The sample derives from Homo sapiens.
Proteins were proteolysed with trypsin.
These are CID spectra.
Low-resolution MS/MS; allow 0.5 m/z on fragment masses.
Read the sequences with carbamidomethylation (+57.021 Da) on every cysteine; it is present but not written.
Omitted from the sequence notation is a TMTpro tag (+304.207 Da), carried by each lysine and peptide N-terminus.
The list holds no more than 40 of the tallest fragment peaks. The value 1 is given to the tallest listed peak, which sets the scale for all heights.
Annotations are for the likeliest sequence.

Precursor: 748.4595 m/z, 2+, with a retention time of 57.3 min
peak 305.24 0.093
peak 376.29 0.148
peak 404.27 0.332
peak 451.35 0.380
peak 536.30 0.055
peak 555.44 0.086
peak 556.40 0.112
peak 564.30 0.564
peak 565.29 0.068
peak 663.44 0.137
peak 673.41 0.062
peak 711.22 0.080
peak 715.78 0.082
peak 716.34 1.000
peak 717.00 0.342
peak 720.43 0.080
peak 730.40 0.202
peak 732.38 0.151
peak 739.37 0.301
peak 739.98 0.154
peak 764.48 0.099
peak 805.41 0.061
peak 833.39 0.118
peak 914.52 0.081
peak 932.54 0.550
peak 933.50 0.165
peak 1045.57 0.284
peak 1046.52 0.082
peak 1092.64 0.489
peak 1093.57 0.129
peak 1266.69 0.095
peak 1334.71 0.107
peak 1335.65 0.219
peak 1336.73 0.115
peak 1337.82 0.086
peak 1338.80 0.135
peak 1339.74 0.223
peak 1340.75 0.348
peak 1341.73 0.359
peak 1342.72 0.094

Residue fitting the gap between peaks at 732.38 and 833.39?
Observed difference: 101.01. Matching residue: threonine (T). Residue mass: 101.05.

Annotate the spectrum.
y1 at 451.35, y3 at 663.44, y4 at 764.48, y7 at 1092.64, b1 at 404.27, b4 at 732.38, b5 at 833.39, b7 at 1045.57, b6-H2O at 914.52, a1 at 376.29, a2 at 536.30, a5 at 805.41, b2 or y2 at 564.30, y6 or b6 at 932.54, precursor-H2O^2+ at 739.37, b7 isotope at 1046.52, y7 isotope at 1093.57

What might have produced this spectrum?
VCPATVIK
Match probability: 99%

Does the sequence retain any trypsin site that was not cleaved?
No missed sites.

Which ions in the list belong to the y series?
y1, y3, y4 and y7.

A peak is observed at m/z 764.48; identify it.
m/z 764.48: y4, the last 4 residues (TVIK), charge 1+.